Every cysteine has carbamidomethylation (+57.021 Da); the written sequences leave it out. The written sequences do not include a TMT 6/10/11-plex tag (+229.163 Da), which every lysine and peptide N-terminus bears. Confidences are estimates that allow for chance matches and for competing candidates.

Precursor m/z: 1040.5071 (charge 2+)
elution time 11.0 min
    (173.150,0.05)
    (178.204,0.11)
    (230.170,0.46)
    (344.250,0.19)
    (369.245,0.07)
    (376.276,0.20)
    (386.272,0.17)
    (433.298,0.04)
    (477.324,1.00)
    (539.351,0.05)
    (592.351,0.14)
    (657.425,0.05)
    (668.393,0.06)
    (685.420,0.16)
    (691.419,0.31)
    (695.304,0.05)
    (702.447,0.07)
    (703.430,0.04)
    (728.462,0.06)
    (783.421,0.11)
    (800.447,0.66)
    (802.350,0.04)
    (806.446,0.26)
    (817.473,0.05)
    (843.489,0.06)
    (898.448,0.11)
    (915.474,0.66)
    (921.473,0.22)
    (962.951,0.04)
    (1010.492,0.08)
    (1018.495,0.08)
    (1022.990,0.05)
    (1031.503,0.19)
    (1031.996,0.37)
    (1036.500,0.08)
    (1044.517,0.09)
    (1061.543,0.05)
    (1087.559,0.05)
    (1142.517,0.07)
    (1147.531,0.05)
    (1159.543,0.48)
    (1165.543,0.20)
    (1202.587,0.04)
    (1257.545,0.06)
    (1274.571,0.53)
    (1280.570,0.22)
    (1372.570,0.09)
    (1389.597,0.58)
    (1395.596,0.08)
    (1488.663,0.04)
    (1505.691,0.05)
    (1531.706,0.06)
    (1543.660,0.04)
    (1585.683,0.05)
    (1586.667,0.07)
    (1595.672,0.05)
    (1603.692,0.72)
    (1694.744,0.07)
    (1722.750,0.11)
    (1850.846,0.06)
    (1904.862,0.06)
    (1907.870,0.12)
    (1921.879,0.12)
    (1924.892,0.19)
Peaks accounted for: y1 = 376.276, y2 = 477.324, y3 = 592.351, y4 = 691.419, y5 = 806.446, y6 = 921.473, y7 = 1036.500, y8 = 1165.543, y9 = 1280.570, y10 = 1395.596, y12 = 1595.672, y13 = 1694.744, b1 = 386.272, b4 = 685.420, b5 = 800.447, b6 = 915.474, b7 = 1044.517, b8 = 1159.543, b9 = 1274.571, b10 = 1389.597, b10(2+) = 695.304, b11 = 1488.663, b12 = 1603.692, b12(2+) = 802.350, y7-18 = 1018.495, y8-18 = 1147.531, b3-17 = 539.351, b4-17 = 668.393, b5-17 = 783.421, b6-17 = 898.448, b8-17 = 1142.517, b9-17 = 1257.545, b10-17 = 1372.570, b12-18 = 1585.683, b12-17 = 1586.667, a4 = 657.425, precursor-18(2+) = 1031.503, precursor-17(2+) = 1031.996, tag ion = 230.170
Call: RVAEDDEDDDVDTK (prob. 99%)
Calculated monoisotopic mass: 2079.0010 Da; Precursor error: -0.6 ppm; Cleavages seen: 12 of 13; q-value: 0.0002; Stretches of unproven order: A3-E4

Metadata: The sample derives from Mus musculus. The sample: run type: fraction series; material: liver; genotype: Hlcs floxed; time: 24 h fasted; tmt mix: eGFP-injected control and iCre-injected Hlcs liver knockout; fraction: 1. Digestion of the proteins employed trypsin. The fragmentation method was HCD, and the measurements were made on Orbitrap Fusion Lumos.